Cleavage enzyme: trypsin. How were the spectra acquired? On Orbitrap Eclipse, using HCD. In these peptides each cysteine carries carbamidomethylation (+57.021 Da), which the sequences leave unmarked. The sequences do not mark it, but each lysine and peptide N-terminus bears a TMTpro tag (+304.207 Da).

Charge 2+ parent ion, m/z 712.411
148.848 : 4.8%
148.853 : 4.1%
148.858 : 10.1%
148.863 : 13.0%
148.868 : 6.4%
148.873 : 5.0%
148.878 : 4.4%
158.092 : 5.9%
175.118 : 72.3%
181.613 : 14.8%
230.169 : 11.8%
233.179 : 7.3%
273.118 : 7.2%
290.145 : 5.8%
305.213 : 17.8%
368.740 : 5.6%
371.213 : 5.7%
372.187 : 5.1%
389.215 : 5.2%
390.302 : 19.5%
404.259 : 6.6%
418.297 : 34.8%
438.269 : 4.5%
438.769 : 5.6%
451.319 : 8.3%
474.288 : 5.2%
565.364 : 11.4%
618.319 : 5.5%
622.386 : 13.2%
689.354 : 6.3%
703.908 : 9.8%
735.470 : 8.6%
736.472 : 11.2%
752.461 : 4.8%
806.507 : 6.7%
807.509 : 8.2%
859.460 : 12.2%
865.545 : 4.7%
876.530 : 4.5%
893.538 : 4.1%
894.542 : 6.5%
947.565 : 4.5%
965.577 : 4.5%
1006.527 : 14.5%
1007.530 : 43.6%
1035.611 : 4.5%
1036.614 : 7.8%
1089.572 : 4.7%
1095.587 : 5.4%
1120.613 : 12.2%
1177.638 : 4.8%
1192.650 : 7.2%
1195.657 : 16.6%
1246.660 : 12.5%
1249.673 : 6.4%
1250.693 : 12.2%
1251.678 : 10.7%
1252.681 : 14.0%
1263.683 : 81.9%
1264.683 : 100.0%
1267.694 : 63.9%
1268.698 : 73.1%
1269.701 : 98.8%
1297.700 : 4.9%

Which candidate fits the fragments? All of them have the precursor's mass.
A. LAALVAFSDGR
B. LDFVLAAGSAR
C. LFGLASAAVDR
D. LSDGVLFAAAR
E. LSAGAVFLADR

C; LFGLASAAVDR. In terms of matched b and y ions, the counts are 3 for A, 3 for B, 14 for C, 4 for D and 4 for E.

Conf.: very strong, 99%
Labelled peaks: 175.118 y1 | 290.145 y2 | 389.215 y3 | 618.319 y6 | 689.354 y7 | 859.460 y9 | 1006.527 y10 | 418.297 b1 | 565.364 b2 | 622.386 b3 | 735.470 b4 | 806.507 b5 | 893.538 b6 | 1035.611 b8 | 158.092 y1-NH3 | 273.118 y2-NH3 | 372.187 y3-NH3 | 390.302 a1 | 865.545 a6 | 305.213 cleaved tag